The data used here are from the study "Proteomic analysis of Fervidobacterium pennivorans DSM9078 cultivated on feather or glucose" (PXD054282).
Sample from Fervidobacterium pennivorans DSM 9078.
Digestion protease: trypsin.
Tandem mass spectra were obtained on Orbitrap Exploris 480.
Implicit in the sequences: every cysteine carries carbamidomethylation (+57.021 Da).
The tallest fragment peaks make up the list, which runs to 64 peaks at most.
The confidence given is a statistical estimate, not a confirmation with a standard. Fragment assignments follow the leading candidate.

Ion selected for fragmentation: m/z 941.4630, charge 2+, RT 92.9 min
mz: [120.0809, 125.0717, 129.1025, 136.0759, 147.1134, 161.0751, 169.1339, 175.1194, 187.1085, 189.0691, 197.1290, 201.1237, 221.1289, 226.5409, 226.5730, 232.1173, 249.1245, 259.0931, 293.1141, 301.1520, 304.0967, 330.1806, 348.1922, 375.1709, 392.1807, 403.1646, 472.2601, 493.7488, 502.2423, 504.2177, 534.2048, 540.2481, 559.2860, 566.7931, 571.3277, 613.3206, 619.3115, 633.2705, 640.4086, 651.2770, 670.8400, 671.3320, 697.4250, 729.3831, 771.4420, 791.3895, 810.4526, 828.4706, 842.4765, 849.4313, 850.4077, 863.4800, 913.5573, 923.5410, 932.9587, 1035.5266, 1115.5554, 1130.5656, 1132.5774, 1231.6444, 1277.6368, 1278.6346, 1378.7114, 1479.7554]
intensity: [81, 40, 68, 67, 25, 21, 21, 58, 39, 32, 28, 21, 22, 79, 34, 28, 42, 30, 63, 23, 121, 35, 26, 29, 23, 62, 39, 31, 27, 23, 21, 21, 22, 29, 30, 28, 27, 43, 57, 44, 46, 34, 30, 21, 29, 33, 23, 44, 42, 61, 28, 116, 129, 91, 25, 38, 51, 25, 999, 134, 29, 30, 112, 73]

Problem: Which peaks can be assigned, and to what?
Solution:
175.1194 y1 +R
863.4800 y7
1035.5266 y9 +GD
1132.5774 y10 +P
566.7931 y10++
1231.6444 y11 +V
1378.7114 y12 +F
1479.7554 y13 +T
189.0691 b2 +GM
304.0967 b3 +D
403.1646 b4 +V
504.2177 b5 +T
651.2770 b6 +F
1115.5554 y10-NH3
633.2705 b6-H2O
161.0751 a2
375.1709 a4
932.9587 precursor-NH3++
169.1339 internal VP-CO
197.1290 internal VP
201.1237 internal VT
221.1289 internal TF-CO
249.1245 internal TF
330.1806 internal VTF-H2O
348.1922 internal VTF
120.0809 immonium F

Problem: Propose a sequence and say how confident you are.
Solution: GMDVTFVPGDFNTLVNR [very strong]

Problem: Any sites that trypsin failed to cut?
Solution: No.

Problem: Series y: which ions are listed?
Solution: y1, y7, y9, y10, y11, y12 and y13.

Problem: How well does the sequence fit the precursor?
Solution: Theoretical m/z 941.4618; mass error +1.3 ppm.